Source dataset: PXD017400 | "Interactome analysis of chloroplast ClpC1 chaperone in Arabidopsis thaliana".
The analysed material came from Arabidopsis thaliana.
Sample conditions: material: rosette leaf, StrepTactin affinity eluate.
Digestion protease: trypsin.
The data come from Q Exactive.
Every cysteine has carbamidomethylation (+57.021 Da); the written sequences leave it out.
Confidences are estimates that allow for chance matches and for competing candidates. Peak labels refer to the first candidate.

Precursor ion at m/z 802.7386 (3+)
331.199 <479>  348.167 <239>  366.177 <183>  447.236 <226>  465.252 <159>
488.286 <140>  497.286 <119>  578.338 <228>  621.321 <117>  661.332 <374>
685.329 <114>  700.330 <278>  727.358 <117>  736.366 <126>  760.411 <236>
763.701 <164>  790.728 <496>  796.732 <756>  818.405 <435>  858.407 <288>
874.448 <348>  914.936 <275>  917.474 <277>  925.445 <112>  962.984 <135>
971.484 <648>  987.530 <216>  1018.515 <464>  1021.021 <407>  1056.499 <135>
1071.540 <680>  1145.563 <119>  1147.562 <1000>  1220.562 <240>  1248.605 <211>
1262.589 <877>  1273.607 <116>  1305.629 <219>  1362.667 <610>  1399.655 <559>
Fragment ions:
488.286,y4
818.405,y7
917.474,y8
1018.515,y9
1147.562,y10
1262.589,y11
1399.655,y12
700.330,y12++
858.407,y15++
914.936,y16++
971.484,y17++
1021.021,y18++
1071.540,y19++
366.177,b3
465.252,b4
578.338,b5
962.984,y17-NH3++
348.167,b3-H2O
447.236,b4-H2O
621.321,b11-H2O++
736.366,b13-H2O++
796.732,precursor-H2O+++
Leading candidate: [Formyl]-VHTVLISTQHDETVTNDEIAR
Confidence: medium, 70%
Other candidates: VHT[Formyl]VLISTQHDETVTNDEIAR, very low, 5%
The doubt is over which residue is modified.